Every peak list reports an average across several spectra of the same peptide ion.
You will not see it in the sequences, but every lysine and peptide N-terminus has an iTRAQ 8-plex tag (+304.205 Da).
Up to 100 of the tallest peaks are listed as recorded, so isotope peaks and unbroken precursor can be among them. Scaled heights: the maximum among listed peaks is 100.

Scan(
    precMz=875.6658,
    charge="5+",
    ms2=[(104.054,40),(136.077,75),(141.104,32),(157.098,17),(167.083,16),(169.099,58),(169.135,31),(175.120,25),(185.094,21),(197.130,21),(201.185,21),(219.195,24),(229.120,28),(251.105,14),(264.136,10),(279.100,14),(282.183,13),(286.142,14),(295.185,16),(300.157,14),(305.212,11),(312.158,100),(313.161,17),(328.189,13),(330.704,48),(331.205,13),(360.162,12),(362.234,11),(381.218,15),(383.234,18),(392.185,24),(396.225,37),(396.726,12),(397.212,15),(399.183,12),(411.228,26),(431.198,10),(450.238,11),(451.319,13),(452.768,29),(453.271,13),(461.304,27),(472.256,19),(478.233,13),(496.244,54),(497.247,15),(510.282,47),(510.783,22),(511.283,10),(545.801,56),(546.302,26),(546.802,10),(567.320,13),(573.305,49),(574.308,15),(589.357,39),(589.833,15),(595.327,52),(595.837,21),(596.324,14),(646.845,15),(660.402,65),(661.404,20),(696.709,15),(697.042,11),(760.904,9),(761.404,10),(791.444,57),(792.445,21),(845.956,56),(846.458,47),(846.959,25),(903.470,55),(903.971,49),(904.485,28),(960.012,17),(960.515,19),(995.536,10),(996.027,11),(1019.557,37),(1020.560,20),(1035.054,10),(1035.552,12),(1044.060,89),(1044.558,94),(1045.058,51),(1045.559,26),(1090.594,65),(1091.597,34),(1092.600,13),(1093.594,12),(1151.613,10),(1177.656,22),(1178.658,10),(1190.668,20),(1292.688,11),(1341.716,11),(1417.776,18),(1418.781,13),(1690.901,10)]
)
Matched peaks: 175.120 (y1), 472.256 (y4), 573.305 (y5), 1177.656 (y8), 1292.688 (y9), 646.845 (y9 2+), 760.904 (y11 2+), 1690.901 (y13), 845.956 (y13 2+), 903.470 (y14 2+), 960.012 (y15 2+), 995.536 (y16 2+), 1044.060 (y17 2+), 362.234 (b1), 461.304 (b2), 660.402 (b4), 791.444 (b5), 1019.557 (b7), 1090.594 (b8), 1417.776 (b11), 1035.054 (y17-H2O 2+), 141.104 (int. PA-CO), 157.098 (int. PS-CO), 167.083 (int. PS-H2O), 169.099 (int. PA), 169.135 (int. PV-CO), 185.094 (int. PS), 197.130 (int. PV), 229.120 (int. LD), 251.105 (int. DY-CO), 279.100 (int. DY), 282.183 (int. PAI), 286.142 (int. DAV), 300.157 (int. LDA), 312.158 (int. PVD), 328.189 (int. VID), 360.162 (int. MLD), 381.218 (int. PSPV), 392.185 (int. IDY), 397.212 (int. PAIN[+0.9840]), 411.228 (int. PVDV), 431.198 (int. AMLD), 496.244 (int. PSPVD), 567.320 (int. PAIN[+0.9840]GI), 104.054 (immonium M), 136.077 (immonium Y), 305.212 (tag ion), 313.161 (int. PVD 13C), 497.247 (int. PSPVD 13C), 574.308 (y5 13C), 661.404 (b4 13C), 761.404 (y11 2+ 13C), 792.445 (b5 13C), 846.458 (y13 2+ 13C), 846.959 (y13 2+ 13C2), 903.971 (y14 2+ 13C), 904.485 (y14 2+ 13C2), 960.515 (y15 2+ 13C), 996.027 (y16 2+ 13C), 1020.560 (b7 13C), 1035.552 (y17-H2O 2+ 13C), 1044.558 (y17 2+ 13C), 1045.058 (y17 2+ 13C2), 1045.559 (y17 2+ 13C3), 1091.597 (b8 13C), 1092.600 (b8 13C2), 1093.594 (b8 13C3), 1178.658 (y8 13C), 1418.781 (b11 13C)
Best candidate: GVQAMLDAVIDYLPSPVDVPAIN[+0.9840]GILDDGKDTPAER
Probability correct: 0.99
Bonds covered: 18 of 35
Residues the ladder does not order: Q3-A4, L6-D7, V9-D11, Y12-V19, G24-I25, L26-D27, G29-D31, P33-E35

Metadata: The sample was obtained from Escherichia coli. These are HCD spectra.